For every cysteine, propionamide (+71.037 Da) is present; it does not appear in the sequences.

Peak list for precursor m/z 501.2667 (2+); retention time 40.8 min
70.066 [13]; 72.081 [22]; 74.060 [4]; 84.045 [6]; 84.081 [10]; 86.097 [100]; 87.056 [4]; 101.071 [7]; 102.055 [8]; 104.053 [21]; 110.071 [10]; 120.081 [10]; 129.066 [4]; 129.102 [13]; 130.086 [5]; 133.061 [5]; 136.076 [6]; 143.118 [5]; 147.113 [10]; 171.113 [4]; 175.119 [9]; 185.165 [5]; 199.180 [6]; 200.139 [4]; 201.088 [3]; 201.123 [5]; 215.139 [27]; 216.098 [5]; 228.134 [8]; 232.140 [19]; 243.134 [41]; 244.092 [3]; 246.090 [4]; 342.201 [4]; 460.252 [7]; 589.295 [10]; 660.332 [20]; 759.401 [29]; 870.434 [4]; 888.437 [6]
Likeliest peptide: IEVAELDGR
ID confidence: 0.99
Lower-ranked matches: none
PTMs: none
Elemental formula: C42H72N12O16
Calculated mass: 1000.5189 Da
Precursor error: -0.1 ppm
Explained intensity: 67%
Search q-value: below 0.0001
Source protein: Low-density lipoprotein receptor-related protein 2 (LRP2, F1N6H1)
Neutral mass: 1000.519 Da
Stretches of unproven order: L6-D7
Explained peaks: 72.081: imm(V); 84.045: imm(E-H2O); 86.097: imm(L/I); 102.055: imm(E); 143.118: VA-CO internal; 171.113: VA internal; 175.119: y1; 201.088: AE internal; 215.139: a2; 232.140: y2; 243.134: b2; 342.201: b3; 460.252: y4; 589.295: y5; 660.332: y6; 759.401: y7; 870.434: y8-H2O; 888.437: y8

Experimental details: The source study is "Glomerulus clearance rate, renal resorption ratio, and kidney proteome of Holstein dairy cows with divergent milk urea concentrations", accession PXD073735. Species of origin: Bos taurus. Sample conditions: strain: German Holstein; material: kidney cortex and medulla; medium: total mixed ration, 15% crude protein. Peptides were generated by digestion with trypsin. Instrument for these spectra: Q Exactive HF.